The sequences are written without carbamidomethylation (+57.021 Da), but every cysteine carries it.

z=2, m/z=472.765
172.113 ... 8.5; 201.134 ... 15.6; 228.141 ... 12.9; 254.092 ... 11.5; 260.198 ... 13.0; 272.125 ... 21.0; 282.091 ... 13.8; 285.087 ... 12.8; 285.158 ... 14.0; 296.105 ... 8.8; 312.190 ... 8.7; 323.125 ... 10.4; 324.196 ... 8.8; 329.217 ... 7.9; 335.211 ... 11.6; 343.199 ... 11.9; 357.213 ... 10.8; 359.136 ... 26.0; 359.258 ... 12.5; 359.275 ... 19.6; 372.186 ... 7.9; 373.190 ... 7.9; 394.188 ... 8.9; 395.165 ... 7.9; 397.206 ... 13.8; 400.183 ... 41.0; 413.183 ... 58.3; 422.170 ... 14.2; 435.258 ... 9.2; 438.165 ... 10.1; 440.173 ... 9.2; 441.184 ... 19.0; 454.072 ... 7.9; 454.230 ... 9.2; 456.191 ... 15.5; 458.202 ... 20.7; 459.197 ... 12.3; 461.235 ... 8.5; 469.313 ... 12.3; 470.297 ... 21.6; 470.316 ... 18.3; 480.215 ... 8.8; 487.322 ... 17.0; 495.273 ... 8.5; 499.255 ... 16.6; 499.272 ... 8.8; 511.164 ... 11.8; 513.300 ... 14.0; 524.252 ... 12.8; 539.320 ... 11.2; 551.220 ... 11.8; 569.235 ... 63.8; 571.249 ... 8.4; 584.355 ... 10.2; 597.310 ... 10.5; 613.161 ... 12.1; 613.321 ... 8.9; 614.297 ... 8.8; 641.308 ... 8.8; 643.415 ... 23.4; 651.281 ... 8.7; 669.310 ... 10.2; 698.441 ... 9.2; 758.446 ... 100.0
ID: WDGVQVLK
Confidence: 99%
Alternatives: none found
PTMs: none
Chemical formula: C44H69N11O12
Calculated monoisotopic mass: 943.5127 Da
Bonds covered: 6 of 7
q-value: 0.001
Observed mass: 943.515 Da
Residues the ladder does not order: L7-K8
Matched peaks:
- 260.20: y2
- 359.26: y3
- 487.32: y4
- 643.42: y6
- 758.45: y7
- 359.14: b3
- 458.20: b4
- 469.31: y4-H2O
- 470.30: y4-NH3
- 569.24: b5-NH3
- 272.13: internal DGV
- 285.16: internal GVQ
- 400.18: internal DGVQ

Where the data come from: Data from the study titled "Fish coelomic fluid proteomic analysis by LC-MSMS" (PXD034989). The proteins were cleaved with trypsin. Acquired on timsTOF Pro.